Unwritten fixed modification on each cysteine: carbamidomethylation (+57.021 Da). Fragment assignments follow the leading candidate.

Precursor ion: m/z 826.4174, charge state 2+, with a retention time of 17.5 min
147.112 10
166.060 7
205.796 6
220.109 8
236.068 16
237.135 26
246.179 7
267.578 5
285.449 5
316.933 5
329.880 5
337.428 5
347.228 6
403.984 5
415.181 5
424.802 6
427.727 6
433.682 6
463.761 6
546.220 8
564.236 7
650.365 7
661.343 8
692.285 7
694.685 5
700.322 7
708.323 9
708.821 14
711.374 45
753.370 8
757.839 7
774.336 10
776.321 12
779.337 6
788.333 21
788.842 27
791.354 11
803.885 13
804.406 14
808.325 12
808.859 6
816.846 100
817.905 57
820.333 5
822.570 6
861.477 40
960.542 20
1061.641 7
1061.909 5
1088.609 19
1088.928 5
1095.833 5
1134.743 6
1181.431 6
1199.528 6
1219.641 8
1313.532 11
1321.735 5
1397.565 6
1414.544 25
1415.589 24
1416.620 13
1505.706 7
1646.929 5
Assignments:
817.905,precursor-NH3²⁺
711.374,y13²⁺
861.477,y8
960.542,y9
1088.609,y10
791.354,b7
774.336,b7-NH3
147.112,y1
753.370,b14²⁺
546.220,b5-H2O
1219.641,y11
692.285,b6
246.179,y2
1505.706,b14
564.236,b5
415.181,b4-H2O
Ranked matches:
- TETTMQVGNSQTKVK 0.99
Mods: none; Molecular formula: C67H118N20O26S; Mass error: -2.7 ppm; Matched intensity: 34%; Cleavages seen: 7 of 14; Observed mass: 1650.820 Da

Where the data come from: Sample conditions: run type: standard. Ion dissociation was performed by HCD. These are synthetic peptides, not a digest.